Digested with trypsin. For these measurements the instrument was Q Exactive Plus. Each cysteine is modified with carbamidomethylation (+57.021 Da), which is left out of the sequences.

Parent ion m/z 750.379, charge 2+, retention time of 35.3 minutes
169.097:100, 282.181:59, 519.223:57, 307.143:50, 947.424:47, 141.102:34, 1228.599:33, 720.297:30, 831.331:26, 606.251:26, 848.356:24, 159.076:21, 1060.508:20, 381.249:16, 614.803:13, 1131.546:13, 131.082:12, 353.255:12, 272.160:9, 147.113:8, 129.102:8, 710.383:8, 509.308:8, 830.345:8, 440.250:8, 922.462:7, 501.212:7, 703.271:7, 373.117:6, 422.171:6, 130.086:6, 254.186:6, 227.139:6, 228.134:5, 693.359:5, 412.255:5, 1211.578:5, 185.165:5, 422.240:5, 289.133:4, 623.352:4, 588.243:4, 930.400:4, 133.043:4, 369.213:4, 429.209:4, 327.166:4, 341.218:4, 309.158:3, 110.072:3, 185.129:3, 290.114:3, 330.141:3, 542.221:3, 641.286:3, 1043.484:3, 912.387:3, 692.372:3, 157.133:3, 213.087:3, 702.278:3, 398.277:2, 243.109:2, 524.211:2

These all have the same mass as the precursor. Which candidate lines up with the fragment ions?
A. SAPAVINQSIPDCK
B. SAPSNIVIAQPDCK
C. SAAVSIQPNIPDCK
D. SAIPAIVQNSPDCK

Answer: D
Matched b and y fragment ions: 6 for A, 5 for B, 5 for C and 16 for D.

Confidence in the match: 99%
Assigned peaks: 169.10 internal PA | 282.18 internal AIP | 519.22 y4 | 307.14 y2 | 947.42 y8 | 141.10 internal PA-CO | 1228.60 y11 | 720.30 y6 | 831.33 y7-NH3 | 606.25 y5 | 848.36 y7 | 159.08 b2 | 1060.51 y9 | 381.25 internal PAIV | 614.80 y11 2+ | 1131.55 y10 | 131.08 a2 | 272.16 b3 | 147.11 y1 | 129.10 y1-H2O | 509.31 internal PAIVQ | 830.35 y7-H2O | 440.25 b5 | 501.21 y4-H2O | 703.27 y6-NH3 | 373.12 internal PDC | 422.17 y3 | 130.09 y1-NH3 | 228.13 internal VQ | 412.26 a5 | 1211.58 y11-NH3 | 422.24 b5-H2O | 289.13 y2-H2O | 623.35 internal PAIVQN | 588.24 y5-H2O | 930.40 y8-NH3 | 133.04 immonium C(cam) | 369.21 b4 | 429.21 internal VQNS | 341.22 a4 | 185.13 internal AI | 290.11 y2-NH3 | 330.14 internal QNS | 1043.48 y9-NH3 | 157.13 internal AI-CO | 213.09 internal PD | 243.11 internal QN